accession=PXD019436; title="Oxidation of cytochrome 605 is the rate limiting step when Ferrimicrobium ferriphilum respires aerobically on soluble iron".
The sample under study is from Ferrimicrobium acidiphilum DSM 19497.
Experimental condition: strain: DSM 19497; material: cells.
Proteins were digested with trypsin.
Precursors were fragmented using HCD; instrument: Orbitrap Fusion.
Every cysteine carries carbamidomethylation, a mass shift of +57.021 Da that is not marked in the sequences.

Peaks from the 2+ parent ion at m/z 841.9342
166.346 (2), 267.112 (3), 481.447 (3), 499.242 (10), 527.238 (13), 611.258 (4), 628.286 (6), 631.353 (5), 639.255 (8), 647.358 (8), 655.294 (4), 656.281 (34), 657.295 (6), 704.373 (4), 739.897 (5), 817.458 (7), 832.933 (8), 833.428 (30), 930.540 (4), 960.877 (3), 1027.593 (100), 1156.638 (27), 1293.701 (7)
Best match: GFANHQ[Deamidated]PLSVAVNATR - confident
PTMs: deamidation on Q6 | Calculated mass: 1681.8536 Da | Mass error: +0.1 ppm | Matched intensity: 93% | Backbone bonds with an ion: 8 of 15 | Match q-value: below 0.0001 | Observed mass: 1681.854 Da
Ion assignments:
* 267.112 = internal HQ[Deamidated]
* 499.242 = a5
* 527.238 = b5
* 628.286 = a6
* 631.353 = y6
* 639.255 = b6-NH3
* 647.358 = y12^2+
* 656.281 = b6
* 704.373 = y13^2+
* 739.897 = y14^2+
* 817.458 = y8
* 832.933 = precursor-H2O^2+
* 833.428 = precursor-NH3^2+
* 930.540 = y9
* 1027.593 = y10
* 1156.638 = y11
* 1293.701 = y12